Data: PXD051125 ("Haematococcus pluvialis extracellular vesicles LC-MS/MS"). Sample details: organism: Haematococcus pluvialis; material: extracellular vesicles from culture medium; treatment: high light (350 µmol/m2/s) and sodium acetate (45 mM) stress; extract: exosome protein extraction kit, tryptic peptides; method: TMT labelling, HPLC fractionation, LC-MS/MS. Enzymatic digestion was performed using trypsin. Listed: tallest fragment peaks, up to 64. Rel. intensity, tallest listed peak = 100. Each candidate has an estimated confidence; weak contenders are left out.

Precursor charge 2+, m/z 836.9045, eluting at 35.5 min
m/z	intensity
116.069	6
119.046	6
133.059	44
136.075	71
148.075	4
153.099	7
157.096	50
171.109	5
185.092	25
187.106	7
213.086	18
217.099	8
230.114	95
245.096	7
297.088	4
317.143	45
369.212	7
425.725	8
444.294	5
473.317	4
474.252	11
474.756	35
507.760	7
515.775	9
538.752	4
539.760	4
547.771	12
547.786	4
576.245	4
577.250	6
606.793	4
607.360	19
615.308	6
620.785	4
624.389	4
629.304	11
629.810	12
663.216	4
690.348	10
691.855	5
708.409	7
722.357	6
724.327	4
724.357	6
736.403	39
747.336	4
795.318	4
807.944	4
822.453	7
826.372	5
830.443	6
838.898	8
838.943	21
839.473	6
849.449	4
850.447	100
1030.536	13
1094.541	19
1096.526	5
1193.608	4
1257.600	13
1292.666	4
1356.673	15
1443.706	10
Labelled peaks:
133.059 y1
136.075 immonium Y
157.096 int. SP-CO
185.092 int. SP
187.106 int. VS
213.086 y2-NH3
217.099 int. PM[Oxidation]-CO
230.114 y2
245.096 int. PM[Oxidation]
317.143 y3
444.294 b2
607.360 b3
708.409 a4
736.403 b4
822.453 a5
850.447 b5
1030.536 b7-CH4SO
1094.541 b7
1257.600 b8
1292.666 b9-CH4SO
1356.673 b9
1443.706 b10
Sequence: [TMT6plex]-TLYENPM[Oxidation]YVSPN [99%]
Calculated monoisotopic mass: 1671.8017 Da; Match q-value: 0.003; Protein: Brix domain-containing protein (HaLaN_17609, A0A699ZEB5); Protein positions: 254-265; Observed mass: 1671.794 Da; Cleavage: one end was not made by the enzyme